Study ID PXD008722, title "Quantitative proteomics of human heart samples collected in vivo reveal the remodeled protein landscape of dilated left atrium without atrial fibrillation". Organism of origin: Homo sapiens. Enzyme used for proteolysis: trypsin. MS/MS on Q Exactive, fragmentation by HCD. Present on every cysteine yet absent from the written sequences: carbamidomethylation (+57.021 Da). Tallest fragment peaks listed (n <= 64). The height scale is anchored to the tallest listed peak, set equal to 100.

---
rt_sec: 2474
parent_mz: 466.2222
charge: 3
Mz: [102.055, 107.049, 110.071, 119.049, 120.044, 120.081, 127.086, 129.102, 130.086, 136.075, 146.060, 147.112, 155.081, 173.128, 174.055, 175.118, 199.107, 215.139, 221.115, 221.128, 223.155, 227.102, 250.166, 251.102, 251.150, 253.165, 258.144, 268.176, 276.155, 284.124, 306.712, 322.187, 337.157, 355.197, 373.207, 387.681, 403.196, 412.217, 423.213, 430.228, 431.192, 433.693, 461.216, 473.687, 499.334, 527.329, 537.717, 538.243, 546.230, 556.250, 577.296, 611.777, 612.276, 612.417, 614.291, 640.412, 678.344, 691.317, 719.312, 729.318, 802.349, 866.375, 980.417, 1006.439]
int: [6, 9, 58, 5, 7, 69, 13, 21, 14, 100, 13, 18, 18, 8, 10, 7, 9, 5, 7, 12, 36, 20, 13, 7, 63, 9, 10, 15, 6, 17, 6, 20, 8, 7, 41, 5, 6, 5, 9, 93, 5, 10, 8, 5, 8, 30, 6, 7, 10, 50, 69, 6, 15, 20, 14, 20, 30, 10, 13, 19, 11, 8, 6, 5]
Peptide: HLW(kyn)DYTFGPEK (90%)
Mods: oxidation to kynurenine on W3
Monoisotopic mass: 1395.6459 Da
Cleavages seen: 9 of 10
Precursor neutral mass: 1395.645 Da
Residues the ladder does not order: H1-L2
Fragment matches: 102.055 -> immonium E, 110.071 -> immonium H, 120.081 -> immonium F, 127.086 -> int GP-CO, 129.102 -> y1-H2O+, 130.086 -> y1-NH3+, 136.075 -> immonium Y, 147.112 -> y1+, 155.081 -> int GP, 199.107 -> int PE-CO, 221.115 -> b3++, 223.155 -> a2+, 227.102 -> int PE, 251.150 -> b2+, 258.144 -> y2-H2O+, 276.155 -> y2+, 284.124 -> int GPE, 355.197 -> y3-H2O+, 373.207 -> y3+, 403.196 -> int TFGP, 412.217 -> y4-H2O+, 423.213 -> b3-H2O+, 430.228 -> y4+, 431.192 -> int FGPE, 538.243 -> b4-H2O+, 556.250 -> b4+, 577.296 -> y5+, 678.344 -> y6+, 691.317 -> a5+, 719.312 -> b5+, 802.349 -> b6-H2O+, 1006.439 -> b8-H2O+